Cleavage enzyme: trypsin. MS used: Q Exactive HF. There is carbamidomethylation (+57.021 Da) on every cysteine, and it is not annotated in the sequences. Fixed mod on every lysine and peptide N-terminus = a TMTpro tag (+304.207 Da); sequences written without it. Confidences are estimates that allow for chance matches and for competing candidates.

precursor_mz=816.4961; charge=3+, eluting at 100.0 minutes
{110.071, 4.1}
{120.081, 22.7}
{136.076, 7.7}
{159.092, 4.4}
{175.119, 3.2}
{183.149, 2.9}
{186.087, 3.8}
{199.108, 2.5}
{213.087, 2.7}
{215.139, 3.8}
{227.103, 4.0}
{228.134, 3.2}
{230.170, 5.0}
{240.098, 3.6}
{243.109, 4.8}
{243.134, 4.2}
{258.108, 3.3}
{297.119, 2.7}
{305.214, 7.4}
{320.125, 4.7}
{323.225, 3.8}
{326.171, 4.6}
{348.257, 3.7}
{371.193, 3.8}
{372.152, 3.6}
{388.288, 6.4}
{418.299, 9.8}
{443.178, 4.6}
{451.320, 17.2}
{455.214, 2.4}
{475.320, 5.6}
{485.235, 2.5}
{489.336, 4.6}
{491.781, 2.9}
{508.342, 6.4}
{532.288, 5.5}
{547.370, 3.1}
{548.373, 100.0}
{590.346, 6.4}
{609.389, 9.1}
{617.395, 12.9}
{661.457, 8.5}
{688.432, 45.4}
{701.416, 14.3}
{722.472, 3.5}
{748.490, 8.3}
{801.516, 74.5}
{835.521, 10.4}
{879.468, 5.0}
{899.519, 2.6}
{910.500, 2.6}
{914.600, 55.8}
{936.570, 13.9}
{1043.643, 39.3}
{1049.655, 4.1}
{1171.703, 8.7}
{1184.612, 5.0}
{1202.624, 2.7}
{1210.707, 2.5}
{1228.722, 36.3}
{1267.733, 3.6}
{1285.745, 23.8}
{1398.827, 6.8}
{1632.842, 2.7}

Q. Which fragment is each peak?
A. internal QG (186.087), internal LT (215.139), internal GGL (228.134), internal EQ-H2O (240.098), internal QGG (243.109), internal LE (243.134), internal EQ (258.108), tag ion (305.214), internal LEQ (371.193), internal EQGG (372.152), b1 (418.299), y1 (451.320), b2 (489.336), y2 (548.373), b3 (617.395), y3 (661.457), b4 (688.432), y4 (748.490), b5 (801.516), y5 (835.521), b6 (914.600), y6 (936.570), b7 (1043.643), y7 (1049.655), b8 (1171.703), b9-H2O (1210.707), b9 (1228.722), b10-H2O (1267.733), b10 (1285.745), b11 (1398.827)

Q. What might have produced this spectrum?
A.
#1 LAQALLEQGGLLTSSLPK | 0.99

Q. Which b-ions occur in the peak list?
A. b1, b2, b3, b4, b5, b6, b7, b8, b9, b10 and b11.

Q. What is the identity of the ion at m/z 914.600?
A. m/z 914.600, ion b6, the first 6 residues (LAQALL), charge 1+.

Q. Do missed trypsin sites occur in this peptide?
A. No missed sites.